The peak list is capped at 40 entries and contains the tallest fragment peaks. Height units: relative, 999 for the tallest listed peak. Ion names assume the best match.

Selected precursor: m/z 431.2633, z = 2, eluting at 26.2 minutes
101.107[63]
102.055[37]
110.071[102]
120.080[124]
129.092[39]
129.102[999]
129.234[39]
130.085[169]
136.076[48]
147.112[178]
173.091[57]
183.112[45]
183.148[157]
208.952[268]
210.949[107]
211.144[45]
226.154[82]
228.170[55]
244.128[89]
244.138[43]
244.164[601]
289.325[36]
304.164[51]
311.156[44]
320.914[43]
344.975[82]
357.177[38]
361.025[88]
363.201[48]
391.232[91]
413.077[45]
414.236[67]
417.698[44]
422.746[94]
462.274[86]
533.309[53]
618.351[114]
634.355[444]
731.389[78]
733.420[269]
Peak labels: 147.112 [y1 +K], 244.164 [y2 +P], 391.232 [y3 +F], 462.274 [y4 +A], 533.309 [y5 +A], 634.355 [y6 +T], 733.420 [y7 +V], 228.170 [b2 +KV], 618.351 [b6], 129.102 [y1-H2O], 130.085 [y1-NH3], 226.154 [y2-H2O], 211.144 [b2-NH3], 101.107 [a1], 422.746 [p-NH3++], 173.091 [int. TA], 244.128 [int. TAA], 120.080 [immonium F]
Suggested sequence: KVTAAFPK (99%)
Modified residues: none
Formula: C41H68N10O10
Calculated monoisotopic mass: 860.5120 Da
Matched intensity: 70%
Bonds covered: 7 of 7
From protein: Stage 0 sporulation protein A homolog (GXM18_15385, A0ABX6J9R7)
Protein's organism: Blautia producta
Precursor neutral mass: 860.512 Da
Order taken from the database: none

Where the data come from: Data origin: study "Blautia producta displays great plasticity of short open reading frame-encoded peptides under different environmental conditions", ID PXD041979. Species sampled: Blautia producta ATCC 27340 = DSM 2950. These conditions combined YCFA or BHI medium, different pH values and supplements (yeast extract, short-chain fatty acids or LPS). Full proteomes and low-molecular-weight fractions (after acidic or basic depletion of large proteins) were analysed by bottom-up proteomics, and two conditions were also analysed by top-down proteomics. The sample: strain: DSM 2950; genome: CP039126; material: cells; time: exponential phase; medium: YCFA; extract: low-molecular-weight fraction, basic depletion (ACN/TEAB). The digestion used trypsin. The peptide ions were fragmented by HCD.